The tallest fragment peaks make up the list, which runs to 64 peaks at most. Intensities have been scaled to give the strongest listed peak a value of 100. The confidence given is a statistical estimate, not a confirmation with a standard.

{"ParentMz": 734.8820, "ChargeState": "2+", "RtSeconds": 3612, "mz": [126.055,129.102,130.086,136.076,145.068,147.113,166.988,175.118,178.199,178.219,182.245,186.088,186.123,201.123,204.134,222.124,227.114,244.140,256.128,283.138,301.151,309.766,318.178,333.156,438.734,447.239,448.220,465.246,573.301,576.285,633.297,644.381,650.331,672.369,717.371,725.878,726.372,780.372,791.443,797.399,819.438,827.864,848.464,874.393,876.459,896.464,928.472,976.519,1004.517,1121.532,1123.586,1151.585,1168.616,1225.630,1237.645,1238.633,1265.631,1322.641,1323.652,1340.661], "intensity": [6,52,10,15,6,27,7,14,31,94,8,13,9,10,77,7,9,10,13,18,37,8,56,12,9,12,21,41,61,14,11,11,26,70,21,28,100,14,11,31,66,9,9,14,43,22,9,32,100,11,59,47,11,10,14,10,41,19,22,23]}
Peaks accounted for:
y1 +K	147.113
y2 +G	204.134
y3 +N	318.178
y4 +F	465.246
y6 +GQ	650.331
y7 +F	797.399
y8 +V	896.464
y11 +SIE	1225.630
b2 +SR	244.140
b5 +SIE	573.301
b6 +V	672.369
b7 +F	819.438
b8 +G	876.459
b8^2	438.734
b9 +Q	1004.517
b10 +F	1151.585
b11 +N	1265.631
b12 +G	1322.641
y1-18	129.102
y1-17	130.086
y2-18	186.123
y3-17	301.151
y4-18	447.239
y4-17	448.220
y6-17	633.297
y7-17	780.372
b2-17	227.114
a7	791.443
a8	848.464
a9	976.519
a10	1123.586
prec-18^2	725.878
prec-17^2	726.372
internal-GQ	186.088
internal-SI	201.123
internal-FGQ	333.156
b12 M+1	1323.652
Potential peptides:
* SRSIEVFGQFNGK 99%
Elemental formula: C65H101N19O20
Bonds covered: 9 of 12
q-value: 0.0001
From protein: Complement component C9 (C9, F7GRY2)
Protein positions: 64-76
Species: Macaca mulatta
Neutral mass: 1467.749 Da

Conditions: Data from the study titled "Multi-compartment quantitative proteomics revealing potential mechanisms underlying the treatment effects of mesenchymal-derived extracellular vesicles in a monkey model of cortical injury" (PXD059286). Species: Macaca mulatta. Recorded for this sample: material: depleted plasma; health: cortical injury of primary motor cortex; time: 14 days after injury (before second infusion). The sample was digested using trypsin. Instrument: Orbitrap Fusion Lumos, HCD.